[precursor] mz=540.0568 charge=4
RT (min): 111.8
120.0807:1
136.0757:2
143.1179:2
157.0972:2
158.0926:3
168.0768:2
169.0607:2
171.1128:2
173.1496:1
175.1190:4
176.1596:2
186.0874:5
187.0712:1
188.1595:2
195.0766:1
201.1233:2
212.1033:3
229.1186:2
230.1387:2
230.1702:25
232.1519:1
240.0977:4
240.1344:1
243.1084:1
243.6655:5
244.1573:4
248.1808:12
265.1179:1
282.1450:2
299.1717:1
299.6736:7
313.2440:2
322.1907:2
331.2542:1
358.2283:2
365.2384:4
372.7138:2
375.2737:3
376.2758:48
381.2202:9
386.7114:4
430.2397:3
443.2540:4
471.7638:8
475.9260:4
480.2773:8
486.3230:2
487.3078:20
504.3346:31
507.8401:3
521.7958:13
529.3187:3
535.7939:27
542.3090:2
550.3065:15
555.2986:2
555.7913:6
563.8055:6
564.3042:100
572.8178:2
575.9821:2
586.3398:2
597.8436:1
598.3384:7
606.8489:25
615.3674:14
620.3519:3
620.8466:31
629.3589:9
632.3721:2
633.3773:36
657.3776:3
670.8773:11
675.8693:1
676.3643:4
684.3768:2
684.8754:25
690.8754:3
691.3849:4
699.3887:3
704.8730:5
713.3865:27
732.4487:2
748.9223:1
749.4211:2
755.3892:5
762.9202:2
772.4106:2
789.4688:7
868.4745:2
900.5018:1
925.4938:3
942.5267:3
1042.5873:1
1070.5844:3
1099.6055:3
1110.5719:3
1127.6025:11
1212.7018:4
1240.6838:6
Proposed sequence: (+229.16)-QREELGQGLQGVEQK(+229.16) (prob. 0.99)
Formula: C86[13C]8H159N25[15N]2O30; Monoisotopic mass: 2156.1955 Da; Matched intensity: 70%; Cleavages seen: 13 of 14; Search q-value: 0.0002; From protein: Cytoskeleton-associated protein 4 (CKAP4, Q07065); Position in protein: 147-161; Protein's organism: Homo sapiens; Precursor neutral mass: 2156.198 Da; Residues the ladder does not order: R2-E3
Matched peaks: internal LG-CO (143.1179); internal GV (157.0972); internal GQ-CO (158.0926); internal LG (171.1128); internal GQ (186.0874); internal VE-CO (201.1233); internal VE (229.1186); cleaved tag (230.1702); internal GQG (243.1084); y2-NH3 2+ (244.1573); internal LGQ (299.1717); b3 2+ (322.1907); b1 (358.2283); y1 (376.2758); b4 2+ (386.7114); b5 2+ (443.2540); b6 2+ (471.7638); y2-H2O (486.3230); y2-NH3 (487.3078); y2 (504.3346); b7 2+ (535.7939); b8-H2O 2+ (555.2986); b8-NH3 2+ (555.7913); b8 2+ (564.3042); y3-H2O (615.3674); b9 2+ (620.8466); y3 (633.3773); b10-H2O 2+ (675.8693); b10-NH3 2+ (676.3643); b10 2+ (684.8754); b11-NH3 2+ (704.8730); b11 2+ (713.3865); y4 (732.4487); y12-H2O 2+ (748.9223); y12-H2O 2+ isotope (749.4211); b4-NH3 (755.3892); b12 2+ (762.9202); b4 (772.4106); y5 (789.4688); b5-NH3 (868.4745); y14 2+ (900.5018); b6-NH3 (925.4938); b6 (942.5267); a7 (1042.5873); b7 (1070.5844); a8 (1099.6055); b8-NH3 (1110.5719); b8 (1127.6025); b9 (1240.6838)

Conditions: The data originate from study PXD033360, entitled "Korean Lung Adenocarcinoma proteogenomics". Species of origin: Homo sapiens. Proteins were digested with trypsin. The mass spectrometer used was Q Exactive, with HCD as the fragmentation method.